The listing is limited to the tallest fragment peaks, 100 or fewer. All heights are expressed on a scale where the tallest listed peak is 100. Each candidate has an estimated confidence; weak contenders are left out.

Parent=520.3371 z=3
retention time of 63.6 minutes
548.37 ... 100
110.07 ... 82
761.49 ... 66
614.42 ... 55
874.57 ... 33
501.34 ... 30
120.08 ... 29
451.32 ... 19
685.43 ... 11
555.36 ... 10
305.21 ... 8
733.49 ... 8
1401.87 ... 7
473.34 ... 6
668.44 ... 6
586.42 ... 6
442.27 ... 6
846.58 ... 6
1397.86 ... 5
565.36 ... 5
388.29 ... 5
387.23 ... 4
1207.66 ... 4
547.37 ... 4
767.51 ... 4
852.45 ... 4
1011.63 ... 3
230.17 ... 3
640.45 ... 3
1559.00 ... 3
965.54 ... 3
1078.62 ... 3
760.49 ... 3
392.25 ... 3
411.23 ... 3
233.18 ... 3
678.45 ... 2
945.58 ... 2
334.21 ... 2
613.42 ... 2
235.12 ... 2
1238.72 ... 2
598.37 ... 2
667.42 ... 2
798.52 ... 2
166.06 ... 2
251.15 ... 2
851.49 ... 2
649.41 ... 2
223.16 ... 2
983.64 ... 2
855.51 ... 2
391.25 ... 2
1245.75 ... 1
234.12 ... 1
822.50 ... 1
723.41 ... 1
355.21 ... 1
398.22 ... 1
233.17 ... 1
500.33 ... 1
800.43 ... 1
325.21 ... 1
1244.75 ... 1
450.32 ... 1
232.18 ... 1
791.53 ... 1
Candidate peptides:
1. [TMTpro]-PVIFLHPK[TMTpro], probability 99%
Mods: a TMTpro tag on the N-terminus and a TMTpro tag on K8
Calculated mass: 1557.9892 Da
Precursor error: +0.2 ppm
Intensity explained: 80%
Bonds covered: 6 of 7
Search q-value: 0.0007
Source protein: Methylmalonyl CoA epimerase (Mcee, A0A8I6AMQ5)
Protein positions: 219-226
Protein's organism: Rattus norvegicus
Residues the ladder does not order: P1-V2
Fragment ions:
110.07,H immonium
120.08,F immonium
223.16,int LH-CO
235.12,int HP
251.15,int LH
305.21,intact tag
391.25,y4-NH3++
398.22,int FLH
451.32,y1
473.34,a2
501.34,b2
548.37,y2
586.42,a3
614.42,b3
667.42,y3-H2O
685.43,y3
733.49,a4
761.49,b4
798.52,y4
846.58,a5
874.57,b5
945.58,y5
983.64,a6
1011.63,b6
1559.00,precursor

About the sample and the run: Taxonomy: Rattus norvegicus. Sample details: material: hippocampus; time: aged (70 weeks old at start); tmt mix: ethanol gavage and water gavage rats; fraction: 2. The protein sample was treated with trypsin for digestion. Acquisition was done on Q Exactive HF.